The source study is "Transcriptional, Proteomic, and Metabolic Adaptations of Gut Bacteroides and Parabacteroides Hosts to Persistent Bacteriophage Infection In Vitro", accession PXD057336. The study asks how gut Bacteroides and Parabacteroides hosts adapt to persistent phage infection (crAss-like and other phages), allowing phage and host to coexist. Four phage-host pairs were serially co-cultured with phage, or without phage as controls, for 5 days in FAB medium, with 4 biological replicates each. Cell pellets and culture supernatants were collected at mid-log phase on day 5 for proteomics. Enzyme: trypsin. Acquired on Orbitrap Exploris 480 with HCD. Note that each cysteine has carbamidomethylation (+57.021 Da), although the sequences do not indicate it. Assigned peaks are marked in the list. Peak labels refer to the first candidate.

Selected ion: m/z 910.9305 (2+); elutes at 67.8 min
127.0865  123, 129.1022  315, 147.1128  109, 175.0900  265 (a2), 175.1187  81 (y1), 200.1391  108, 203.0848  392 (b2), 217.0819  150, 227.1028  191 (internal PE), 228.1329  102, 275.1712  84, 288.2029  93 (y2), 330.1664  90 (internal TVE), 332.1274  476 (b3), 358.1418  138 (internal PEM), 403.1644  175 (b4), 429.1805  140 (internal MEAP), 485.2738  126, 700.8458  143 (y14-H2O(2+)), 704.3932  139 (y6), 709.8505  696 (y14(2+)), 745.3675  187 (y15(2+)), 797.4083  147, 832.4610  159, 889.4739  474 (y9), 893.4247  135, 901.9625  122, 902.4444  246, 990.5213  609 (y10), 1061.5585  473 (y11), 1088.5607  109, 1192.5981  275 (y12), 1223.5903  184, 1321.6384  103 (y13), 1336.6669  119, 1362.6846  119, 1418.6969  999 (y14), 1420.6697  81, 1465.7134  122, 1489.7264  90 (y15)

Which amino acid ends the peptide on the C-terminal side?
R = arginine.

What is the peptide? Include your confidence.
  AMEAPEMATGGASTVELR | 99%

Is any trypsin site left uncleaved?
There are none.

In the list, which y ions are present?
y1, y2, y6, y9, y10, y11, y12, y13, y14 and y15.

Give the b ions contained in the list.
b2, b3 and b4.

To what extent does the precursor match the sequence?
The calculated m/z comes out at 910.9295, for an error of +1.1 ppm.